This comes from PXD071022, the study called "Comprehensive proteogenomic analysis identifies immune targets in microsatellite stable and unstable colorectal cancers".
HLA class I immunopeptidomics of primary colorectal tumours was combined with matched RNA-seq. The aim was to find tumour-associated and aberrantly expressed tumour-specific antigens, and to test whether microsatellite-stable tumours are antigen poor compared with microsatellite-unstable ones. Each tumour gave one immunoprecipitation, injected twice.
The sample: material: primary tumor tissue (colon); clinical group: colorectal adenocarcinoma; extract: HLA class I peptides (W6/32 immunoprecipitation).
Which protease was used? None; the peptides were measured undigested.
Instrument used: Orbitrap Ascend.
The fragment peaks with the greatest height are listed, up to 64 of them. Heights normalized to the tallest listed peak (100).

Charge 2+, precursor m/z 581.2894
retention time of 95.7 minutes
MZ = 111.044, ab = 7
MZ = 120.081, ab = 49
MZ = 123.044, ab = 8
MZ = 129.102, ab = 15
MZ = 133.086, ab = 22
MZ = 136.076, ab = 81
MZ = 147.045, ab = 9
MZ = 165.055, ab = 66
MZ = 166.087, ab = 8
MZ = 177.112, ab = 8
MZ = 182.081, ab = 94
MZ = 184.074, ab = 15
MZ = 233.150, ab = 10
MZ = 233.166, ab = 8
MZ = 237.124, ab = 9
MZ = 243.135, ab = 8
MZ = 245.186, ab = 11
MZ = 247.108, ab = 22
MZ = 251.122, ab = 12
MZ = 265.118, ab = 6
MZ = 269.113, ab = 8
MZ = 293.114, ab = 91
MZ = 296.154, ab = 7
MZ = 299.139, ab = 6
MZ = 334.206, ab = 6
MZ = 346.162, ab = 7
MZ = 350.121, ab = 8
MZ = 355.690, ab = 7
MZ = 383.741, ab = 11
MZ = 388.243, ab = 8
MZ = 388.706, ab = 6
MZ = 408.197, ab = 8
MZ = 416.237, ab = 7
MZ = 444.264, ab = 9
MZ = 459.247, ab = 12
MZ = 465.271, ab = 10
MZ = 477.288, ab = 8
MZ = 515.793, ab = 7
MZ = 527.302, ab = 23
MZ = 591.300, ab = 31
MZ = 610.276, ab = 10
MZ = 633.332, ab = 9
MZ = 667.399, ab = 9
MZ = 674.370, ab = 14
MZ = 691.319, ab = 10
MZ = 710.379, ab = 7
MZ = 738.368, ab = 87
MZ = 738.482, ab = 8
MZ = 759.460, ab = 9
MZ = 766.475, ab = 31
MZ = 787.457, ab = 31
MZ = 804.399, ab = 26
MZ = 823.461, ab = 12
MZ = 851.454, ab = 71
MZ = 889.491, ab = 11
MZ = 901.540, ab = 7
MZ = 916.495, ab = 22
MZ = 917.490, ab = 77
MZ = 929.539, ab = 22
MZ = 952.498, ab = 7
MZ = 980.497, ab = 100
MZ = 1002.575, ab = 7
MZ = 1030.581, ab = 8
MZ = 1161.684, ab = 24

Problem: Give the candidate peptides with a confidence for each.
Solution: KLMAM(ox)FLEY (confidence 0.90); or KLM(ox)AMFLEY (confidence 0.10)
The peaks do not settle the modification site.

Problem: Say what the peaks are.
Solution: 120.08 imm. F; 136.08 imm. Y; 182.08 y1; 243.14 int(LE); 293.11 y2-H2O; 296.15 b5++; 350.12 int(MAM(ox)); 408.20 int(M(ox)FL); 444.26 b4; 527.30 b5-CH4SO; 591.30 b5; 674.37 b6-CH4SO; 710.38 a6; 738.37 b6; 787.46 b7-CH4SO; 823.46 a7; 851.45 b7; 916.50 b8-CH4SO; 952.50 a8; 980.50 b8

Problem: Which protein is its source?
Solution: ER degradation-enhancing alpha-mannosidase-like protein 2 (EDEM2, Q9BV94), residues 275 to 283.

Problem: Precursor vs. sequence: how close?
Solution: Expected m/z 581.2878; deviation +2.8 ppm.

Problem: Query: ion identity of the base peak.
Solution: Peak at m/z 980.497, assigned b8: the first 8 residues (KLMAMFLE), charge 1+.